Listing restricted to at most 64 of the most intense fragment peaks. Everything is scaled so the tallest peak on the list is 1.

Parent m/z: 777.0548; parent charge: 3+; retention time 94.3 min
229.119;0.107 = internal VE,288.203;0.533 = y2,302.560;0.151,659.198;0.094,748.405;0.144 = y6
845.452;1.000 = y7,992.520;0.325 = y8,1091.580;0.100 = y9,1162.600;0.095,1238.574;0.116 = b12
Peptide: DAKHEDGSVEVAVFPPFTDIR [90%]
PTMs: none
Elemental formula: C104H157N27O34
Bonds covered: 5 of 20

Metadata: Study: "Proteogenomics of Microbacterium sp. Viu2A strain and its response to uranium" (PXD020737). Organism: Microbacterium sp. The sample: strain: Viu2A. The protein sample was treated with trypsin for digestion. Spectrometer: Q Exactive HF.